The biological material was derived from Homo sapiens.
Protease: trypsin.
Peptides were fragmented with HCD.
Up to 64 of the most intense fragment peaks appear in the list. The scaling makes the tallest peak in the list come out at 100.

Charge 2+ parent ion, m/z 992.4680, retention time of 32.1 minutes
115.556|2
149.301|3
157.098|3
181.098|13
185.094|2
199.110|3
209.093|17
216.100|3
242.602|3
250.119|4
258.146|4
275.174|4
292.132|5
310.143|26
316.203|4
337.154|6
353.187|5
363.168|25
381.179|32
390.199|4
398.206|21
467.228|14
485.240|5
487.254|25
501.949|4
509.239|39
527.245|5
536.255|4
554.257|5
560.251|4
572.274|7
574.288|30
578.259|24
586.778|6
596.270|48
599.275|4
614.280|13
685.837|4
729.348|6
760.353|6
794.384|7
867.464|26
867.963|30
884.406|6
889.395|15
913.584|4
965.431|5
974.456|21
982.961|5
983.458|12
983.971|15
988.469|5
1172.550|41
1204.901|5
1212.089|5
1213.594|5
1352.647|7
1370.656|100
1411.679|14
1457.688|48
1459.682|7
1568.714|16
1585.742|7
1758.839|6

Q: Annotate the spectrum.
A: 275.174 = y2, 390.199 = y3, 487.254 = y4, 574.288 = y5, 760.353 = y7, 889.395 = y8, 988.469 = y9, 1172.550 = y11, 586.778 = y11++, 1370.656 = y13, 685.837 = y13++, 1457.688 = y14, 729.348 = y14++, 1585.742 = y15, 527.245 = b5, 614.280 = b6, 258.146 = y2-NH3, 578.259 = y11-NH3++, 1352.647 = y13-H2O, 1568.714 = y15-NH3, 209.093 = b2-H2O, 310.143 = b3-H2O, 381.179 = b4-H2O, 509.239 = b5-H2O, 596.270 = b6-H2O, 199.110 = a2, 983.458 = parent-H2O++, 157.098 = SP-CO internal, 185.094 = SP internal, 216.100 = QS internal, 398.206 = PTAQ internal, 485.240 = PTAQS internal, 599.275 = PSVEAD internal

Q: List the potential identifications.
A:
* [Acetyl]-SPTAQSPTPSVEADSPDQK: 0.99

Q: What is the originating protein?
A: GRAM domain-containing protein 2B (GRAMD2B, Q96HH9), residues 44 to 62.